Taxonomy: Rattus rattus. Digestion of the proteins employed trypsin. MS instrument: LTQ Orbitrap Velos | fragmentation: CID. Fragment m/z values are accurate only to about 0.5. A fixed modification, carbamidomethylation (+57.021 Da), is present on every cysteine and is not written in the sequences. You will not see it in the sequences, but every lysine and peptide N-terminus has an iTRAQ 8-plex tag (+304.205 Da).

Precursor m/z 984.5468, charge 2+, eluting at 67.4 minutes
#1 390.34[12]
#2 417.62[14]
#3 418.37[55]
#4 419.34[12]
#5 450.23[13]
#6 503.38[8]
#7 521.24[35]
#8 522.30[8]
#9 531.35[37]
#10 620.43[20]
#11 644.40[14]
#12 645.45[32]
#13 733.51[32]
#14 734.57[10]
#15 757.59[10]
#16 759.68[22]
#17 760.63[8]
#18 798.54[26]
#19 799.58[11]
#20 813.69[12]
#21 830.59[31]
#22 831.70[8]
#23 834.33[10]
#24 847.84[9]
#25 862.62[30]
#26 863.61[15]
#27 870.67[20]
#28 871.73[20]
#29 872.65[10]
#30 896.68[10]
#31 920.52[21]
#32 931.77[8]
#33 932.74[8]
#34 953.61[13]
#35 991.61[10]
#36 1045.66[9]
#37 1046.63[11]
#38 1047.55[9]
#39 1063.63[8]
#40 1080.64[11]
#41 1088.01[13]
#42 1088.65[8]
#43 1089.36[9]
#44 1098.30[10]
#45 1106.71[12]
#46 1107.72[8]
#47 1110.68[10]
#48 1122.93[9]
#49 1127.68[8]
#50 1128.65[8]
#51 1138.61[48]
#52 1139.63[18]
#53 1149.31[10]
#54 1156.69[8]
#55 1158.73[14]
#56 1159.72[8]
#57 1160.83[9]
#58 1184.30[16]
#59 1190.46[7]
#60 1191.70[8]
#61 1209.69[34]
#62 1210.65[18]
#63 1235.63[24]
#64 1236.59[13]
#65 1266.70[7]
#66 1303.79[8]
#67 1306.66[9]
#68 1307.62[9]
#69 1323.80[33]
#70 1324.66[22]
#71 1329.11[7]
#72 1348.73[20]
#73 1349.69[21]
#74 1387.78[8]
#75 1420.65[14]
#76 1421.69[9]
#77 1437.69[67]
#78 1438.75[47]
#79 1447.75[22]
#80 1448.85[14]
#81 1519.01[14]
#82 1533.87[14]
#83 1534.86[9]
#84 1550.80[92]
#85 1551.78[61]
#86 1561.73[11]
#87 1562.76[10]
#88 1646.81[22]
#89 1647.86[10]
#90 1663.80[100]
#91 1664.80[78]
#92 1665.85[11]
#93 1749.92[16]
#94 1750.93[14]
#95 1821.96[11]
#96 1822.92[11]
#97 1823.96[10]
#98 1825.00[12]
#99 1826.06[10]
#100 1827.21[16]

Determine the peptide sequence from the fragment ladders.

With a charge of 2+, the precursor at m/z 984.5468 amounts to 1967.079 Da as a neutral molecule.

y ions, from the C-terminus, starting at water plus a proton (19.018):
y ion 450.23: +431.21 = an unread stretch
y ion 521.24: +71.01 = A
y ion 620.43: +99.19 = V
y ion 733.51: +113.08 = L/I
y ion 862.62: +129.11 = E
y ion 991.61: +128.99 = E
y ion 1138.61: +147.00 = F
y ion 1209.69: +71.08 = A
y ion 1323.80: +114.11 = N
y ion 1437.69: +113.89 = N
y ion 1550.80: +113.11 = L/I
From the last y ion to the intact peptide (MH+): 417.29 = L/I with the terminal +304.21

From the N-terminus, the b series, with one proton (1.007) as its origin:
b1 418.37: +417.36 = L/I with the terminal +304.21
b2 531.35: +112.98 = L/I
b3 645.45: +114.10 = N
b4 759.68: +114.23 = N
b5 830.59: +70.91 = A
b7 1106.71: +276.12 = a gap that could be E + F, or E + M(+15.99), or L/I + Y
b8 1235.63: +128.92 = E
b9 1348.73: +113.10 = L/I
b10 1447.75: +99.02 = V
b11 1519.01: +71.26 = A
Gap from the last b ion to MH+ - H2O: 431.07 = an unread stretch

These singly charged ions give only part of the sequence: LLNNAFEELVA[gap 431.21]. Read L as L or I.

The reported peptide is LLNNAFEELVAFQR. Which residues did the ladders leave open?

The gap of 431.21 is FQR, calculated 431.228.
Total: 1967.078 Da calculated, 1967.079 Da from the precursor.

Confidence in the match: 99%
Annotation: y3 450.23, y4 521.24, y5 620.43, y6 733.51, y7 862.62, y8 991.61, y9 1138.61, y10 1209.69, y11 1323.80, y12 1437.69, y13 1550.80, b1 418.37, b2 531.35, b3 645.45, b4 759.68, b5 830.59, b7 1106.71, b8 1235.63, b9 1348.73, b10 1447.75, b11 1519.01, y10-H2O 1191.70, y11-NH3 1306.66, y13-NH3 1533.87, b7-H2O 1088.65, a1 390.34, b1 M+1 419.34, y4 M+1 522.30, y6 M+1 734.57, b4 M+1 760.63, b5 M+1 831.70, y7 M+1 863.61, b7 M+1 1107.72, y9 M+1 1139.63, y10 M+1 1210.65, b8 M+1 1236.59, y11-NH3 M+1 1307.62, y11 M+1 1324.66, b9 M+1 1349.69, y12 M+1 1438.75, b10 M+1 1448.85, y13-NH3 M+1 1534.86, y13 M+1 1551.78